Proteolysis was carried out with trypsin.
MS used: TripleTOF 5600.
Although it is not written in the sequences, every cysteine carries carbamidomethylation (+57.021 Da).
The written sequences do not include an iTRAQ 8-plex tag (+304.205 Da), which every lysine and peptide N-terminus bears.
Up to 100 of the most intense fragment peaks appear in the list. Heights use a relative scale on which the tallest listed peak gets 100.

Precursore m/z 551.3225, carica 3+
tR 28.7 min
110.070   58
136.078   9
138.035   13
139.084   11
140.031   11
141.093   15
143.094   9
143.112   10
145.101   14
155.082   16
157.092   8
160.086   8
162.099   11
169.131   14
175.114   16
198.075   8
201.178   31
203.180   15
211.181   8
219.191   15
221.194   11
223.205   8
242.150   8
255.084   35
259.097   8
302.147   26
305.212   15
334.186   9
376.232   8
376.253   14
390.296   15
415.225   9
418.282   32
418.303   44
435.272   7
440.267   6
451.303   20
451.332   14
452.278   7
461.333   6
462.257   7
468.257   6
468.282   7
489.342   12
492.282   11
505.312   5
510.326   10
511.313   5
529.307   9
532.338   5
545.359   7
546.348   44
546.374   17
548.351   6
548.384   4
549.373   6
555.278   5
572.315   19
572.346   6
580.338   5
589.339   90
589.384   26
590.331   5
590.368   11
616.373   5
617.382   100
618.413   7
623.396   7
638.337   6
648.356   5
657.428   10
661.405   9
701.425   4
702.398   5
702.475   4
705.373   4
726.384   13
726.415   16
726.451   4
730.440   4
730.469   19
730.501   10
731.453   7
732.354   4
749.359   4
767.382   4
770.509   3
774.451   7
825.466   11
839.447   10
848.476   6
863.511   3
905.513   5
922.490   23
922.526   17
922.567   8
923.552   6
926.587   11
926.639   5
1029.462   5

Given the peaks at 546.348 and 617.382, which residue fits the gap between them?
The spacing of 71.034 matches alanine (A), whose residue mass is 71.037.

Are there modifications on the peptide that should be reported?
No, there is none to report.

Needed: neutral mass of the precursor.
The value is 1650.946 Da, the product of (m/z − 1.00728) and 3.

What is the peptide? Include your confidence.
LAGAIPVHPGFLR
ID confidence: confident
Lower-ranked matches: nothing close

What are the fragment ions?
imm(H) 110.070, GAI internal 242.150, PGF internal 302.147, tag ion 305.212, PVH internal 334.186, a1 390.296, b1 418.303, y3 435.272, a2 461.333, b2 489.342, b8++ 532.338, b3 546.348, y5-NH3 572.315, y5 589.339, b4 617.382, a5 702.475, y6 726.415, b12-H2O++ 730.440, b5 730.469, y7 825.466, y8-NH3 905.513, y8 922.526, b7 926.587

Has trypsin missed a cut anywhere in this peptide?
Zero.

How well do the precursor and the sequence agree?
theoretical_mz=551.3365; error=-25.4 ppm.

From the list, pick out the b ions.
b1, b2, b3, b4, b5, b7 and b8.